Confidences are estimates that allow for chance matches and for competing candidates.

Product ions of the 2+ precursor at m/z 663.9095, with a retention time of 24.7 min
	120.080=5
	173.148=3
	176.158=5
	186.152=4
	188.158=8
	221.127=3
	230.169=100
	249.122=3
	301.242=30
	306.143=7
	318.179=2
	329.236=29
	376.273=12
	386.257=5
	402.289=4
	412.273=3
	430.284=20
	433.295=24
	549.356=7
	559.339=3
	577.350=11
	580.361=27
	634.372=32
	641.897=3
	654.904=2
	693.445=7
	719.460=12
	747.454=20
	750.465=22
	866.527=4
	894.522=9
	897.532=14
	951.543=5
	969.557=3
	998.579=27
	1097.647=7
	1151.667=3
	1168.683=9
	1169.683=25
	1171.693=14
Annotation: 120.080 immonium F | 221.127 int. TF-CO | 230.169 tag ion | 249.122 int. TF | 301.242 a1 | 306.143 int. TFG | 318.179 int. FGL | 329.236 b1 | 376.273 y1 | 402.289 a2 | 412.273 b2-H2O | 430.284 b2 | 433.295 y2 | 549.356 a3 | 559.339 b3-H2O | 577.350 b3 | 580.361 y3 | 634.372 b4 | 654.904 precursor-H2O++ | 693.445 y4 | 719.460 a5 | 747.454 b5 | 750.465 y5 | 866.527 a6 | 894.522 b6 | 897.532 y6 | 951.543 b7 | 998.579 y7
Peptide call: (tmt)-VTFGLFGK(tmt)
Match probability: 0.99
Chemical formula: C59[13C]8H105N11[15N]2O14
Error: -5.2 ppm
Bond coverage: 7 of 7
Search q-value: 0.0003

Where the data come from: Digestion: trypsin. The fragmentation method was HCD.